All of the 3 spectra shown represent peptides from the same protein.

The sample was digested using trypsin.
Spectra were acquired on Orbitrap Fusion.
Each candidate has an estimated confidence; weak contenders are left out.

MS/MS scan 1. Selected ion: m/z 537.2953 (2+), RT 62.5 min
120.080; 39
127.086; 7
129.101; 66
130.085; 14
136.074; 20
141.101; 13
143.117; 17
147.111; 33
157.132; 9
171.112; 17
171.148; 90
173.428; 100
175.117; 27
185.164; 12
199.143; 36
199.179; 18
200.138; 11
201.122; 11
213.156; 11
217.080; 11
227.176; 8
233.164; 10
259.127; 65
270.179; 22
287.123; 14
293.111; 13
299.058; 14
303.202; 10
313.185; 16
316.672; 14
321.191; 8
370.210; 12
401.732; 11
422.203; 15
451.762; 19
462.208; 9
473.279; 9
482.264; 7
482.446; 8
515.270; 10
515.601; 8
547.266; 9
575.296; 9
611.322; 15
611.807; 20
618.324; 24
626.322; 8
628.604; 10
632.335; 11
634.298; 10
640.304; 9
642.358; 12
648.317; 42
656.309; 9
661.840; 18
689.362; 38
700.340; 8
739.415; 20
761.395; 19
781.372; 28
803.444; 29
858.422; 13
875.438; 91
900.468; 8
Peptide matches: {"VVNLTEDGVK": "99%"}
Peak identities: 147.111 y1, 303.202 y3, 547.266 y5, 648.317 y6, 761.395 y7, 875.438 y8, 199.143 b2, 313.185 b3, 129.101 y1-H2O, 130.085 y1-NH3, 858.422 y8-NH3, 171.148 a2

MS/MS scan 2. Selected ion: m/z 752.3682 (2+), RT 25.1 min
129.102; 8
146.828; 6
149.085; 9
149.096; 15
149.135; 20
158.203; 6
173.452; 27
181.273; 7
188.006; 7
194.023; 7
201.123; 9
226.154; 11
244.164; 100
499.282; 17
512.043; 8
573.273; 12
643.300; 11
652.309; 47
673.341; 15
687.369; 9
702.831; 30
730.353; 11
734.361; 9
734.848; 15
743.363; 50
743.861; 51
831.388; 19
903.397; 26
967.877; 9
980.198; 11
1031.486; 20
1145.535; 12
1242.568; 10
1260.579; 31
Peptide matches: {"VTGTNKDDSSPSAPK": "99%"}
Peak identities: 244.164 y2, 499.282 y5, 673.341 y7, 903.397 y9, 1031.486 y10, 1145.535 y11, 573.273 y11++, 652.309 y13++, 702.831 y14++, 201.123 b2, 831.388 b8, 1260.579 b13, 129.102 y1-H2O, 226.154 y2-H2O, 643.300 y13-H2O++, 1242.568 b13-H2O, 743.363 precursor-H2O++, 743.861 precursor-NH3++

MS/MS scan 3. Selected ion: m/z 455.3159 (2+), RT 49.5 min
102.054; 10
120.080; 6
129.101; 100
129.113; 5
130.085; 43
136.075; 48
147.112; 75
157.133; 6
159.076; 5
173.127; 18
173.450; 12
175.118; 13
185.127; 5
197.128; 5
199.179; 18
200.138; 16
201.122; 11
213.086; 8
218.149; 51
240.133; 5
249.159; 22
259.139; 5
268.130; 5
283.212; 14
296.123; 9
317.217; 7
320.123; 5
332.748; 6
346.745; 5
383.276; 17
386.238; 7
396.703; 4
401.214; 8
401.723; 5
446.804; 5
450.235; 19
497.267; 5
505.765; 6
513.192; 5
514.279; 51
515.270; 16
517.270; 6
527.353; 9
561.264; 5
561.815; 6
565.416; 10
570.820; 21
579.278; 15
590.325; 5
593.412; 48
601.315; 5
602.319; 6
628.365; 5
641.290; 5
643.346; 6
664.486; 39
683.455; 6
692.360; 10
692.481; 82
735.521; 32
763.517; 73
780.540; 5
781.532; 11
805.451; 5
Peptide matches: {"LIRPIVAK": "99%"}
Peak identities: 147.112 y1, 218.149 y2, 317.217 y3, 527.353 y5, 683.455 y6, 383.276 b3, 593.412 b5, 692.481 b6, 346.745 b6++, 763.517 b7, 129.101 y1-H2O, 130.085 y1-NH3, 200.138 y2-H2O, 201.122 y2-NH3, 199.179 a2, 565.416 a5, 664.486 a6, 735.521 a7, 446.804 precursor-NH3++, 129.113 immonium R
Likely interfering peptide: NEKPDANDKIIEGM[Oxidation]VK (4+, m/z 454.98): 450.235 y4, 579.278 y5, 692.360 y6, 805.451 y7

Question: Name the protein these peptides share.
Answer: Protein translocase subunit SecA (secA, C0CVC8, [Clostridium] asparagiforme).

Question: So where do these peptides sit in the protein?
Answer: LIRPIVAK (18-25), VVNLTEDGVK (278-287), VTGTNKDDSSPSAPK (813-827).

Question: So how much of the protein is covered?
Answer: Covered: 33 of 856 residues = 4%.